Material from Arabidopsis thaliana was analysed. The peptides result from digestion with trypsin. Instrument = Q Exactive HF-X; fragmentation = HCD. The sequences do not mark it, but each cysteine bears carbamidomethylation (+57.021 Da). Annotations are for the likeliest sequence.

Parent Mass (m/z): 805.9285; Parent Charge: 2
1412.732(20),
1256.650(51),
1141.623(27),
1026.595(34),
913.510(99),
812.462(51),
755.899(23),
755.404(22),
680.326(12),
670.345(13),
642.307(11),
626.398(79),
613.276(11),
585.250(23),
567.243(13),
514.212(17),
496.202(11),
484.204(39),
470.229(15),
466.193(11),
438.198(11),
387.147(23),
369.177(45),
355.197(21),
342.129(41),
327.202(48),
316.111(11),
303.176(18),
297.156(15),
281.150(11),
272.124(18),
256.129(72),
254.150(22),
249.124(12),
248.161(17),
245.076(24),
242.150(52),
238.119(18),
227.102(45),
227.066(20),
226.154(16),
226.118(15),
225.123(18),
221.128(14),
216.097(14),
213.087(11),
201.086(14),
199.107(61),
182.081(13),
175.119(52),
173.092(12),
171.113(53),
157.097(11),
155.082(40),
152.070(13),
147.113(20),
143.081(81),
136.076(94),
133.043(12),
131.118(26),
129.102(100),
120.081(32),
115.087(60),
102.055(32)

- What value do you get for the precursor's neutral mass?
  1609.842 Da. Working: subtract the proton mass 1.00728 from the m/z, then multiply by 2.

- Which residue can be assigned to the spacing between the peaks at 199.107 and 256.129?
  Gap: 57.022 | Match: glycine (G) | Residue mass: 57.021

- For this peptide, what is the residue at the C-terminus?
  R = arginine.

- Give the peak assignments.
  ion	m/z
y1 +R	175.119
y2 +Q	303.176
y5 +PLI	626.398
y7 +GE	812.462
y8 +T	913.510
y9 +I	1026.595
y10 +D	1141.623
y11 +D	1256.650
y13 +GV	1412.732
y14++ +P	755.404
b2 +TP	199.107
b3 +G	256.129
b4 +V	355.197
b5 +D	470.229
b6 +D	585.250
b3-H2O	238.119
b6-H2O	567.243
b7-H2O	680.326
a2	171.113
a4	327.202
internal PGV	254.150
internal GVD	272.124
internal PGVD	369.177
internal PGVDD	484.204
imm E	102.055
y14++ 13C	755.899

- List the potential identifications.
  TPGVDDITGEPLIQR (confidence 0.90)

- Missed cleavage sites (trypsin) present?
  None were missed.

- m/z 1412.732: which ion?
  The ion observed at m/z 1412.732 is y13. It represents the last 13 residues (GVDDITGEPLIQR), charge 1+.

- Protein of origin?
  Adenylate kinase 4 (ADK1, O82514), residues 179 to 193 (not unique: other genes encoding it, 1).

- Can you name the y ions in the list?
  y1, y2, y5, y7, y8, y9, y10, y11, y13 and y14.